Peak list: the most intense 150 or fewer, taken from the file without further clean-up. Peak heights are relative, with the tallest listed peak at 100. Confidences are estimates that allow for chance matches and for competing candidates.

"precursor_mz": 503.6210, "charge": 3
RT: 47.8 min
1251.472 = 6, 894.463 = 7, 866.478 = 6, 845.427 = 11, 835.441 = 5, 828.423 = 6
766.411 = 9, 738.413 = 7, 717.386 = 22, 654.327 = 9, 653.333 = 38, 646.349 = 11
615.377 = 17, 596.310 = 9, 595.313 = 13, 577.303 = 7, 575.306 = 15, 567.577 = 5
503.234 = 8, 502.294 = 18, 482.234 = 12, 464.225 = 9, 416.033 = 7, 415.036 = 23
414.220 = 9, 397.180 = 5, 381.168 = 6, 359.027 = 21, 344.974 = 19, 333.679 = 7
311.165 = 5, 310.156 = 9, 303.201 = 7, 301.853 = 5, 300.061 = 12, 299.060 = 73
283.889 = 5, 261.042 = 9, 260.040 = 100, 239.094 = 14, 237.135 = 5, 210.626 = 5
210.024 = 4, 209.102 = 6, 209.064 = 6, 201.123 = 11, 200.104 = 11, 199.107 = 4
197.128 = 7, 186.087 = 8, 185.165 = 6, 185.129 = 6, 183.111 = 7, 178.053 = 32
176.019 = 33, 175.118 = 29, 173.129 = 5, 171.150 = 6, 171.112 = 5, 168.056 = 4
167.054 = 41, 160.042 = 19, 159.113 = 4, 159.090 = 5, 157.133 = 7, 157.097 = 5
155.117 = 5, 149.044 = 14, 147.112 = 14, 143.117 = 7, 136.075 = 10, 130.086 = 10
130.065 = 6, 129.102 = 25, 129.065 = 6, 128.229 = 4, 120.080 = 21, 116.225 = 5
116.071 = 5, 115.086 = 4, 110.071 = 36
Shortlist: {"RPNIDGLQLGAAGVK": 0.90}
Modified residues: none; Calculated monoisotopic mass: 1507.8471 Da; Mass error: -3.9 ppm; Bond coverage: 5 of 14; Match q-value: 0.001; Protein: Dihydrolipoyl dehydrogenase (lpd, A0A0K2GJQ9); Protein positions: 261-275; Species: Nitrospira moscoviensis; Precursor neutral mass: 1507.841 Da; Order not fixed by the main ion series: R1-G6, L9-A12, G13-V14
Explained peaks: 147.112 is y1; 303.201 is y3; 615.377 is y7; 653.333 is b6; 766.411 is b7; 894.463 is b8; 129.102 is y1-H2O; 130.086 is y1-NH3; 237.135 is b2-NH3; 595.313 is b12-NH3 2+; 866.478 is a8

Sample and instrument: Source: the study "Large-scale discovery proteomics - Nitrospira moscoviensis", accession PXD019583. This sample is of Nitrospira moscoviensis origin. Sample details: run type: fraction series; strain: M-1; genome: NZ_CP011801.1; material: cells; medium: NOB mineral salts medium with nitrite; setting: membrane bioreactor, steady state; extract: soluble protein fraction, high pH reversed-phase fractionated; fraction: high pH fraction 4. Digestion enzyme: trypsin. Data were collected on Q Exactive.